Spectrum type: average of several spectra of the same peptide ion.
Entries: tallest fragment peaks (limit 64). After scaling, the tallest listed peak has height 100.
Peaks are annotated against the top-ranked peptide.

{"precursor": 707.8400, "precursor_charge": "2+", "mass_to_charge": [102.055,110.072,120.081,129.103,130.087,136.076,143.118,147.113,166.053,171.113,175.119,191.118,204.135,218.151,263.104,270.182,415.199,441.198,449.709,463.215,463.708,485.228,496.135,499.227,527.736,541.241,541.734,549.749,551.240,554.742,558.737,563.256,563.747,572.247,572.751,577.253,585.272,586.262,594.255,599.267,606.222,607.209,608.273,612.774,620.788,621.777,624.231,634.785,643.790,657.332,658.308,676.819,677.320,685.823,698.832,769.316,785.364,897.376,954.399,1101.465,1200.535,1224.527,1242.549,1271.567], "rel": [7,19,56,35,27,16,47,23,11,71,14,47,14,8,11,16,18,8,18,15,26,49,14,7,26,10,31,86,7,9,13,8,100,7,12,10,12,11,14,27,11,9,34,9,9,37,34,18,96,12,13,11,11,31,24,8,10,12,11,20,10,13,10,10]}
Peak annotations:
m/z 147.113: y1
m/z 218.151: y2
m/z 658.308: y13^2
m/z 171.113: b2
m/z 270.182: b3
m/z 129.103: y1-H2O
m/z 130.087: y1-NH3
m/z 143.118: a2
m/z 698.832: precursor-H2O^2
m/z 120.081: immonium F
What it could be: {"VAVFTQGANAEAAK with a potassium ion in place of a proton (+37.956 Da) (unlocalised)": "99%"}

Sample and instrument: The biological source of the sample is Escherichia coli. Fragmentation method: HCD.